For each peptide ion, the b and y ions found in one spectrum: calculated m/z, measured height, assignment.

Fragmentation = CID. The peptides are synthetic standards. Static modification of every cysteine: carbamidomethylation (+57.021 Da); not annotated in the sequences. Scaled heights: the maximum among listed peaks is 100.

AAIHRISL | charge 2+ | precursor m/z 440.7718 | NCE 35
132.102 | 2 [y1]
143.081 | 3 [b2]
219.134 | 10 [y2]
256.166 | 6 [b3]
275.166 | 4 [b5++]
313.193 | 51 [y5++]
332.218 | 14 [y3]
369.735 | 100 [y6++]
375.224 | 40 [b7++]
393.224 | 9 [b4]
405.253 | 23 [y7++]
488.319 | 30 [y4]
549.326 | 10 [b5]
625.378 | 67 [y5]
662.410 | 13 [b6]
738.462 | 14 [y6]
749.442 | 2 [b7]

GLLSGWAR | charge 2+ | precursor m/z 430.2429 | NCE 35
171.113 | 24 [b2]
175.119 | 5 [y1]
246.156 | 7 [y2]
284.197 | 36 [b3]
345.190 | 59 [y6++]
371.229 | 33 [b4]
401.732 | 3 [y7++]
489.257 | 52 [y4]
576.289 | 100 [y5]
614.330 | 5 [b6]
685.367 | 4 [b7]
689.373 | 66 [y6]

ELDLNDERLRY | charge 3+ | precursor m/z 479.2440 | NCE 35
182.081 | 2 [y1]
226.137 | 1 [y3++]
243.134 | 1 [b2]
304.187 | 8 [y4++]
338.182 | 2 [y2]
368.709 | 47 [y5++]
426.222 | 65 [y6++]
451.266 | 4 [y3]
483.244 | 70 [y7++]
539.786 | 57 [y8++]
549.775 | 2 [b9++]
597.299 | 100 [y9++]
700.315 | 2 [b6]

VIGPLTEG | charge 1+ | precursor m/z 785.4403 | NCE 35
306.130 | 5 [y3]
367.234 | 3 [b4]
480.318 | 29 [b5]
516.266 | 35 [y5]
573.288 | 100 [y6]
581.366 | 17 [b6]
686.372 | 3 [y7]
710.408 | 51 [b7]

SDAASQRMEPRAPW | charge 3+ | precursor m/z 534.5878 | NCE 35
203.066 | 10 [b2]
205.097 | 2 [y1]
274.103 | 11 [b3]
302.150 | 2 [y2]
313.674 | 5 [y5++]
345.140 | 6 [b4]
358.670 | 3 [b7++]
424.190 | 3 [b8++]
432.173 | 4 [b5]
443.716 | 2 [y7++]
488.711 | 44 [b9++]
521.766 | 3 [y8++]
529.288 | 2 [y4]
585.795 | 11 [y9++]
615.288 | 4 [b11++]
626.341 | 35 [y5]
629.311 | 74 [y10++]
650.807 | 8 [b12++]
664.830 | 53 [y11++]
699.333 | 6 [b13++]
700.349 | 100 [y12++]
716.332 | 1 [b7]
755.383 | 2 [y6]
757.862 | 2 [y13++]
886.424 | 2 [y7]

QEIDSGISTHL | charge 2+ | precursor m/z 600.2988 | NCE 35
258.108 | 9 [b2]
269.161 | 5 [y2]
370.208 | 9 [y3]
371.193 | 14 [b3]
457.241 | 100 [y4]
471.748 | 9 [y9++]
534.751 | 18 [b10++]
570.325 | 14 [y5]
573.251 | 9 [b5]
627.346 | 27 [y6]
714.378 | 27 [y7]
743.357 | 5 [b7]
829.405 | 32 [y8]
830.389 | 9 [b8]
942.489 | 18 [y9]

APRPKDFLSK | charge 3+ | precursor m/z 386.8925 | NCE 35
147.113 | 5 [y1]
169.097 | 3 [b2]
234.145 | 12 [y2]
247.652 | 3 [y4++]
275.677 | 16 [b5++]
305.166 | 9 [y5++]
325.198 | 12 [b3]
333.190 | 45 [b6++]
347.229 | 24 [y3]
369.213 | 18 [y6++]
406.724 | 12 [b7++]
417.740 | 5 [y7++]
422.251 | 1 [b4]
463.266 | 20 [b8++]
494.297 | 34 [y4]
495.790 | 30 [y8++]
506.782 | 29 [b9++]
544.317 | 100 [y9++]
550.346 | 21 [b5]
609.324 | 34 [y5]
665.373 | 4 [b6]
834.472 | 1 [y7]

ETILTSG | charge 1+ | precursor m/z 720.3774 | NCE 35
264.119 | 7 [y3]
344.182 | 28 [b3]
377.203 | 21 [y4]
457.266 | 66 [b4]
490.287 | 16 [y5]
558.313 | 100 [b5]
591.335 | 25 [y6]
645.345 | 61 [b6]

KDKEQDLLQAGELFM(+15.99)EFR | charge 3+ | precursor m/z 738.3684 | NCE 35
226.119 | 2 [y3++]
244.129 | 3 [b2]
315.166 | 2 [b5++]
322.187 | 22 [y2]
372.224 | 4 [b3]
372.680 | 10 [b6++]
429.222 | 9 [b7++]
451.230 | 18 [y3]
485.764 | 15 [b8++]
494.234 | 8 [y7++]
501.267 | 6 [b4]
522.745 | 6 [y8++]
549.793 | 35 [b9++]
558.263 | 13 [y9++]
585.312 | 50 [b10++]
598.265 | 40 [y4]
613.822 | 46 [b11++]
622.292 | 15 [y10++]
629.325 | 12 [b5]
678.344 | 64 [b12++]
744.352 | 7 [b6]
745.334 | 64 [y5]
792.890 | 4 [y13++]
808.420 | 35 [b14++]
856.919 | 7 [y14++]
857.436 | 25 [b7]
858.418 | 67 [y6]
881.938 | 20 [b15++]
921.441 | 1 [y15++]
946.459 | 39 [b16++]
970.520 | 46 [b8]
985.488 | 9 [y16++]
987.460 | 35 [y7]
1019.993 | 35 [b17++]
1043.001 | 12 [y17++]
1044.482 | 100 [y8]
1098.579 | 15 [b9]
1115.519 | 57 [y9]
1169.616 | 6 [b10]
1226.638 | 8 [b11]
1243.578 | 16 [y10]
1355.680 | 3 [b12]
1356.662 | 3 [y11]
1468.764 | 2 [b13]
1469.746 | 1 [y12]

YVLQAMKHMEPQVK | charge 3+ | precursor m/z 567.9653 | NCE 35
236.150 | 3 [y4++]
263.139 | 12 [b2]
376.223 | 2 [b3]
434.721 | 3 [y7++]
471.293 | 7 [y4]
486.260 | 3 [b8++]
498.768 | 1 [y8++]
504.282 | 2 [b4]
551.780 | 7 [b9++]
599.807 | 6 [y10++]
600.335 | 9 [y5]
616.302 | 4 [b10++]
663.836 | 12 [y11++]
664.828 | 4 [b11++]
706.359 | 1 [b6]
720.379 | 100 [y12++]
728.857 | 2 [b12++]
731.376 | 4 [y6]
769.913 | 6 [y13++]
778.392 | 5 [b13++]
868.435 | 3 [y7]

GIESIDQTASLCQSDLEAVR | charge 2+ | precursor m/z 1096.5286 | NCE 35
345.224 | 6 [y3]
387.187 | 3 [b4]
474.267 | 10 [y4]
500.271 | 2 [b5]
587.351 | 11 [y5]
615.298 | 4 [b6]
639.311 | 2 [y11++]
674.830 | 2 [y12++]
702.378 | 8 [y6]
725.354 | 5 [y13++]
743.357 | 5 [b7]
789.410 | 29 [y7]
844.405 | 8 [b8]
846.896 | 1 [y15++]
903.439 | 4 [y16++]
915.442 | 17 [b9]
917.469 | 25 [y8]
946.955 | 8 [y17++]
1002.474 | 10 [b10]
1011.476 | 9 [y18++]
1068.018 | 2 [y19++]
1077.499 | 100 [y9]
1115.558 | 11 [b11]
1190.583 | 33 [y10]
1275.589 | 9 [b12]
1277.615 | 94 [y11]
1348.653 | 50 [y12]
1403.647 | 13 [b13]
1449.700 | 38 [y13]
1490.679 | 6 [b14]
1577.759 | 19 [y14]
1605.706 | 8 [b15]
1692.786 | 25 [y15]
1718.790 | 7 [b16]
1805.870 | 1 [y16]
1847.833 | 19 [b17]
1892.902 | 1 [y17]
1918.870 | 5 [b18]

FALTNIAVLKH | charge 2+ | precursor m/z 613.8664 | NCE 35
219.113 | 28 [b2]
284.172 | 25 [y2]
332.197 | 12 [b3]
397.256 | 43 [y3]
433.245 | 11 [b4]
448.272 | 24 [y8++]
496.324 | 44 [y4]
504.814 | 100 [y9++]
536.332 | 2 [b10++]
540.332 | 28 [y10++]
547.287 | 13 [b5]
567.361 | 86 [y5]
660.372 | 23 [b6]
680.445 | 33 [y6]
731.409 | 16 [b7]
794.488 | 65 [y7]
830.477 | 37 [b8]
895.536 | 92 [y8]
943.561 | 47 [b9]
1008.620 | 40 [y9]
1071.656 | 27 [b10]
1079.657 | 3 [y10]

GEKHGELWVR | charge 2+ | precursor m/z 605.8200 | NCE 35
175.119 | 3 [y1]
274.187 | 6 [y2]
315.166 | 3 [b3]
448.741 | 85 [y7++]
452.225 | 6 [b4]
460.267 | 14 [y3]
469.230 | 3 [b8++]
509.247 | 8 [b5]
512.788 | 28 [y8++]
518.764 | 9 [b9++]
573.351 | 100 [y4]
577.309 | 33 [y9++]
638.289 | 9 [b6]
702.393 | 9 [y5]
751.373 | 7 [b7]
759.415 | 71 [y6]
896.474 | 89 [y7]
937.453 | 6 [b8]
1036.521 | 8 [b9]